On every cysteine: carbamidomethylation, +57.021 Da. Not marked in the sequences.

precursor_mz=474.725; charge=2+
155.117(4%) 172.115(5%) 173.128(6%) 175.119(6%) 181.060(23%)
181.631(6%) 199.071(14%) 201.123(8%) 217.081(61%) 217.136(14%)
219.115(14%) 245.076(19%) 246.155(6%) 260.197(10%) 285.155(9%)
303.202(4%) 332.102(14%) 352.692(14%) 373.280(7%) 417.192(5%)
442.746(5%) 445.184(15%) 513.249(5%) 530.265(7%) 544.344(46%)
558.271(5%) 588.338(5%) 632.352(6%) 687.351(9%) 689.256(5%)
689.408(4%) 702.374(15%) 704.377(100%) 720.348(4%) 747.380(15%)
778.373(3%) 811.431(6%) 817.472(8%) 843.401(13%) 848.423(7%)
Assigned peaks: y2 = 260.197 | y3 = 373.280 | y5 = 544.344 | y6 = 704.377 | y6++ = 352.692 | b2 = 245.076 | b6 = 689.256 | y6-NH3 = 687.351 | a2 = 217.081 | internal GNL = 285.155 | internal CGN = 332.102 | internal CGNL = 445.184
Peptide candidates:
* DECGNLLK 98%
PTMs: only the fixed ones; Elemental formula: C38H65N11O15S; Matched intensity: 58%; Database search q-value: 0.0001; Protein: N-terminal acetyltransferase B complex subunit MDM20 (MDM20, Q12387); Observed mass: 947.435 Da; Residues the ladder does not order: D1-E2, G4-N5, L7-K8

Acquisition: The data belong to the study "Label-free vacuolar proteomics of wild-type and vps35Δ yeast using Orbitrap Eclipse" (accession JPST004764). The sample comes from Saccharomyces cerevisiae. Conditions of this sample: strain: BY4741; material: isolated vacuoles; genotype: vps35 deletion; time: stationary phase. Protein digestion was performed with trypsin. Instrument used: Orbitrap Eclipse. Fragmentation used: HCD.